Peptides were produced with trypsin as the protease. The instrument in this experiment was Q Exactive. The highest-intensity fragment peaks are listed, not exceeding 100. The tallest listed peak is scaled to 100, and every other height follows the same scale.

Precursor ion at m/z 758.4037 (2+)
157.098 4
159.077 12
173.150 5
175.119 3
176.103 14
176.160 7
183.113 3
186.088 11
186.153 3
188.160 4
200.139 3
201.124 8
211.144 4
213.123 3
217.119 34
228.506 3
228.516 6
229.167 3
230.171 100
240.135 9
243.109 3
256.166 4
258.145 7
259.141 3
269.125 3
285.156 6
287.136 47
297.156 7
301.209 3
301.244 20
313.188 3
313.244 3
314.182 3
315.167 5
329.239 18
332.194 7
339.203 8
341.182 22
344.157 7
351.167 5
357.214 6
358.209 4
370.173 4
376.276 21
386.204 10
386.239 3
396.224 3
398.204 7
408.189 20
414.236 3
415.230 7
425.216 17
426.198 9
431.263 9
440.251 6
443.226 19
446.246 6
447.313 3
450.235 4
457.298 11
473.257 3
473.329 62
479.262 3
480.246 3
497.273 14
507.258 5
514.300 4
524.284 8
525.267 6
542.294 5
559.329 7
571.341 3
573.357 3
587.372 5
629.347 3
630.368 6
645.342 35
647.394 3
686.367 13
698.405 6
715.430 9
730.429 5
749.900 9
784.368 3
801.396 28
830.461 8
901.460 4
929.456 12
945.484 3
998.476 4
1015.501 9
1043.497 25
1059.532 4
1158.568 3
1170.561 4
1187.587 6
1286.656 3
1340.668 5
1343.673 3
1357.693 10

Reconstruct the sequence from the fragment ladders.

The 2+ precursor ion, m/z 758.4037, has neutral mass 1514.793 Da.

y series, C-terminal end first, starting from the mass of water plus a proton (19.018):
y1 376.276: +357.258 = K(+229.16)
y2 473.329: +97.053 = P
y3 587.372: +114.043 = N
y4 715.430: +128.058 = Q
y5 830.461: +115.031 = D
y6 945.484: +115.023 = D
y7 1059.532: +114.048 = N
y8 1187.587: +128.055 = Q
From the last y ion to the intact peptide (MH+): 328.21 = V with the terminal +229.16

b series | from N-terminus | start H+ (1.007):
b1 329.239: +328.232 = V with the terminal +229.16
b2 457.298: +128.059 = Q
b3 571.341: +114.043 = N
b4 686.367: +115.026 = D
b5 801.396: +115.029 = D
b6 929.456: +128.060 = Q
b7 1043.497: +114.041 = N
Spacing between the final b ion and MH+ minus water: 454.29 = tentatively K(+229.16) + P, order unknown

[+229.1629]-VQNDDQNPK[+229.1629] matches; calculated mass 1514.809 Da.

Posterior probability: 90%
Labelled peaks: 230.17 = intact tag; 301.24 = a1; 329.24 = b1; 376.28 = y1; 457.30 = b2; 473.33 = y2; 571.34 = b3; 587.37 = y3; 686.37 = b4; 698.41 = y4-NH3; 715.43 = y4; 749.90 = precursor-NH3++; 784.37 = b5-NH3; 801.40 = b5; 830.46 = y5; 901.46 = a6; 929.46 = b6; 945.48 = y6; 1015.50 = a7; 1043.50 = b7; 1059.53 = y7; 1170.56 = y8-NH3; 1187.59 = y8